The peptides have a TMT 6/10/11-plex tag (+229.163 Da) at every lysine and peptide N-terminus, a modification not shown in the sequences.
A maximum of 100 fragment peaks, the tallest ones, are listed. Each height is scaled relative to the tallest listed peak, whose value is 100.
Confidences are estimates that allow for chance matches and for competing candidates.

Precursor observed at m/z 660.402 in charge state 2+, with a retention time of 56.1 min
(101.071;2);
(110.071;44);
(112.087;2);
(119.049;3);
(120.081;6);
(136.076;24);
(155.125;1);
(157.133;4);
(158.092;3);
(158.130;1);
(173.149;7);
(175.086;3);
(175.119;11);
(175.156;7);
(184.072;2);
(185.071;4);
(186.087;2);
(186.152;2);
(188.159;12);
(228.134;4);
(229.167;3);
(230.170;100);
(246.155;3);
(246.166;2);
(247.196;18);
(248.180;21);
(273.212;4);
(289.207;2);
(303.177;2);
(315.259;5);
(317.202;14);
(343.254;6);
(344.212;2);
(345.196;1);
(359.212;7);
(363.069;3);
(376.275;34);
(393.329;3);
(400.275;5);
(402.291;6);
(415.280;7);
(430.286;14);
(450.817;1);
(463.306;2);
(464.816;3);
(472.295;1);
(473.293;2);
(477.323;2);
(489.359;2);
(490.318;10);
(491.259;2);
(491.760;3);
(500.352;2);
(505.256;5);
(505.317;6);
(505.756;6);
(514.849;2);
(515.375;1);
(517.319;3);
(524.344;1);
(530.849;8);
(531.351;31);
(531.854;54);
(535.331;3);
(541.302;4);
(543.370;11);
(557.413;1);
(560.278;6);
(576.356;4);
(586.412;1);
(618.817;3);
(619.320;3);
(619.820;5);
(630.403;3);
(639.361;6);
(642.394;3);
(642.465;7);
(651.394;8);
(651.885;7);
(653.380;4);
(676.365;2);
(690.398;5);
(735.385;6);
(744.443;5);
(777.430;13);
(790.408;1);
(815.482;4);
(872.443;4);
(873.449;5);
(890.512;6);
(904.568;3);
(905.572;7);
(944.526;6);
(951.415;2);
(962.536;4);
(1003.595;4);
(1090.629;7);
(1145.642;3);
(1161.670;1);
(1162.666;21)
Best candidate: SLLSNAEK
Est. probability: 99%
PTMs: only the fixed ones | Theoretical neutral mass: 1318.7862 Da | From protein: Large ribosomal subunit protein uL22 (PF3D7_1351400, Q8IDI5) | Position in protein: 160-167 | Taxon: Plasmodium falciparum
Fragment annotation:
230.170: whole tag
376.275: y1
317.202: b1
430.286: b2
777.430: y5
543.370: b3
651.394: parent-H2O 2+
651.885: parent-NH3 2+
890.512: y6
505.317: y2
944.526: b7
402.291: a2
744.443: b5
690.398: y4
815.482: b6
576.356: y3
1003.595: y7
630.403: b4
289.207: a1
515.375: a3

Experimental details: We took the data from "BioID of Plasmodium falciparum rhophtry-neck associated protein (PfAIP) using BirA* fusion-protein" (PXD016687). Sample origin: Plasmodium falciparum. Sample details: material: schizont-infected erythrocytes; genotype: PfAIP-2xFKBP-GFP with mCherry-FRB-BirA* ligase; extract: streptavidin enrichment of biotinylated proteins; method: TMT labelling, nanoLC-MS/MS Q Exactive Plus, positive DDA; mixed samples: rapalog-treated and untreated. Proteolysis was carried out with trypsin.